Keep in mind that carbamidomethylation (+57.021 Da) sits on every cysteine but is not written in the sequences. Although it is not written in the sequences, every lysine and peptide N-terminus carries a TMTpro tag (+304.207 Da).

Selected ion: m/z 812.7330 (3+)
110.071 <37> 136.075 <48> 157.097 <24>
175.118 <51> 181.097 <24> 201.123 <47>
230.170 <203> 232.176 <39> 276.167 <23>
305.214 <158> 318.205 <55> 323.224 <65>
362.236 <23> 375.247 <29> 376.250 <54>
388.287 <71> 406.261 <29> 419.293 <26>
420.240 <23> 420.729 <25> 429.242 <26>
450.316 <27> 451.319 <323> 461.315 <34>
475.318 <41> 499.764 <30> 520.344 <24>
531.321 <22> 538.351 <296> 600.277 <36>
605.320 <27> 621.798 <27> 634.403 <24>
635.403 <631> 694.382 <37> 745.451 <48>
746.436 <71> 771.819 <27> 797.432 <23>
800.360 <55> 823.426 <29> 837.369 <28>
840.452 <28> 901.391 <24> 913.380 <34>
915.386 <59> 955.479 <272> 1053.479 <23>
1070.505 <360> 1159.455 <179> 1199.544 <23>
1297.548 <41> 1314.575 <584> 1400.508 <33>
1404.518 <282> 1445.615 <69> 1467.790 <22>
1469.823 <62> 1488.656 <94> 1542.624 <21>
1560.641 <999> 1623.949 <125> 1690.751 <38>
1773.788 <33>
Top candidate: RSYEDDEDMDLQPSK
Conf.: confident, 99%
Other contenders: nothing close
Calculated monoisotopic mass: 2435.1772 Da
Intensity explained: 68%
Protein match: Mini-chromosome maintenance complex-binding protein (Mcmbp, Q8R3C0)
Peaks accounted for:
- 451.319: y1
- 538.351: y2
- 635.403: y3
- 318.205: y3++
- 461.315: b1
- 840.452: b4
- 420.729: b4++
- 955.479: b5
- 1070.505: b6
- 1199.544: b7
- 600.277: b7++
- 1314.575: b8
- 1445.615: b9
- 1560.641: b10
- 837.369: b11++
- 901.391: b12++
- 520.344: y2-H2O
- 745.451: y4-H2O
- 746.436: y4-NH3
- 531.321: b2-NH3
- 694.382: b3-NH3
- 823.426: b4-NH3
- 1053.479: b6-NH3
- 1297.548: b8-NH3
- 1542.624: b10-H2O
- 771.819: b10-H2O++
- 136.075: Imm-Y
- 305.214: tag ion

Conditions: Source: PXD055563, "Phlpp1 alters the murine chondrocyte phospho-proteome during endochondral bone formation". This sample is of Mus musculus origin. Sample conditions: material: chondrocytes; extract: total protein (unenriched); fraction: 01. The proteins underwent trypsin digestion. Source instrument: Orbitrap Fusion Lumos.